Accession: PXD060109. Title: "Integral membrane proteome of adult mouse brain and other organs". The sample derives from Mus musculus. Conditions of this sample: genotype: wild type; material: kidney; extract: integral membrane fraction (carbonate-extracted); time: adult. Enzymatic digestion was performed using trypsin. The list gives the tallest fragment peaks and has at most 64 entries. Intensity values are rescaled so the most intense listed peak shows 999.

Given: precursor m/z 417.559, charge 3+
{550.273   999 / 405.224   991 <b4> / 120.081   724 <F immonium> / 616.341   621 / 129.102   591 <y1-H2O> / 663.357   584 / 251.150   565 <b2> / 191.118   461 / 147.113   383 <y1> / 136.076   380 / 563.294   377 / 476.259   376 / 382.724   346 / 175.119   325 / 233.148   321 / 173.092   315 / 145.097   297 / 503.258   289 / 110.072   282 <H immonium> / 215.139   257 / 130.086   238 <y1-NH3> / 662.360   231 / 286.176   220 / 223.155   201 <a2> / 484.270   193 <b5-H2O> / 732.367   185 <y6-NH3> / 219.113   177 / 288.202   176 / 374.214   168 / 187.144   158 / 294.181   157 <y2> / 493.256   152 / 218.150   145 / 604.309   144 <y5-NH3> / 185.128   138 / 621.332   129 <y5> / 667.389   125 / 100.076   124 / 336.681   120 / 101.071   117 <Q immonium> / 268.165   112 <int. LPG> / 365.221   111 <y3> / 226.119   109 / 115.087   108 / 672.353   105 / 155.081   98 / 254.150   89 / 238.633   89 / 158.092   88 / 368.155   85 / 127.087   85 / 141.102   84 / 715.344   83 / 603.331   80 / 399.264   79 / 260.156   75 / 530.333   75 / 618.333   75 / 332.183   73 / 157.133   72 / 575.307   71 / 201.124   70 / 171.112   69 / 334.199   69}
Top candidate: HLPGPQQQAFK [near certain]
Modified residues: none; Monoisotopic mass: 1249.6568 Da; Explained intensity: 35%; Cleavages seen: 6 of 10; Observed mass: 1249.655 Da; Residues whose order the peaks leave open: H1-L2, P3-G4, P5-Q6